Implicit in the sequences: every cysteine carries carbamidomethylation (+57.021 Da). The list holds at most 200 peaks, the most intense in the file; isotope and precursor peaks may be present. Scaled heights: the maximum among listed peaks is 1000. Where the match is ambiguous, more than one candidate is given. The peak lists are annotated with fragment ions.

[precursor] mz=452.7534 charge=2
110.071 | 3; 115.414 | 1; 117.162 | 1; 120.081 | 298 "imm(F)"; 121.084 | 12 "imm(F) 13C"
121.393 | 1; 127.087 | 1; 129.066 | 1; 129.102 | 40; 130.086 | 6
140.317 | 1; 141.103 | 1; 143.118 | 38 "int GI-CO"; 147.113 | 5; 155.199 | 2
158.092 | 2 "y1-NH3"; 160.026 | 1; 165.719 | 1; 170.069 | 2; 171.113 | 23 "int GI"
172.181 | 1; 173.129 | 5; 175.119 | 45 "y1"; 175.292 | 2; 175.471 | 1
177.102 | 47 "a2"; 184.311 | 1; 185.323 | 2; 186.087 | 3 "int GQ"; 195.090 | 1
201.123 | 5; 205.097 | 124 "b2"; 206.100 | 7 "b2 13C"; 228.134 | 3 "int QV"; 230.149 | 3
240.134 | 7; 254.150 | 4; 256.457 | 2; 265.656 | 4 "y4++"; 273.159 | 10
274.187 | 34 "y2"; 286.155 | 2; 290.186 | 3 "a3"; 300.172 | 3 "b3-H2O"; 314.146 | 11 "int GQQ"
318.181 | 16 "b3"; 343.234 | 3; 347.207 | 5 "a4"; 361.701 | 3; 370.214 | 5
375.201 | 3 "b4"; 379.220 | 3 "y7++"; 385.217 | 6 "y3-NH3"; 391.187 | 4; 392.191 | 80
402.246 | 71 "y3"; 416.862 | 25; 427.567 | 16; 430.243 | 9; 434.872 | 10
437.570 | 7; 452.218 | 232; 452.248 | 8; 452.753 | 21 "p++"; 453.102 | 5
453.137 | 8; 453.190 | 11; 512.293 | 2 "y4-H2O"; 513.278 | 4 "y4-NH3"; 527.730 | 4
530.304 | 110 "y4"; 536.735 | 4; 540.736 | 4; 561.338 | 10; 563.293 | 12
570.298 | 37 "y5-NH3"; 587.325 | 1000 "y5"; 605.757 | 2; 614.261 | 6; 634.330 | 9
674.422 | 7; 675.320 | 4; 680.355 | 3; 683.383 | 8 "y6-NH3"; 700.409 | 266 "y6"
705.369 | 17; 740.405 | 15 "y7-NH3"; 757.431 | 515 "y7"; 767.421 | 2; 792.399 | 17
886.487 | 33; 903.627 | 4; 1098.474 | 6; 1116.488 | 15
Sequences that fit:
1. FGIGQQVR | 0.99
Precursor mass error: -0.4 ppm
Cleavages seen: 7 of 7
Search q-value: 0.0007
Stretches of unproven order: none

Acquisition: The protease used was trypsin. Tandem mass spectra were obtained on Orbitrap Fusion Lumos. Processing: isotope clusters collapsed and converted to charge 1; other peaks left as measured.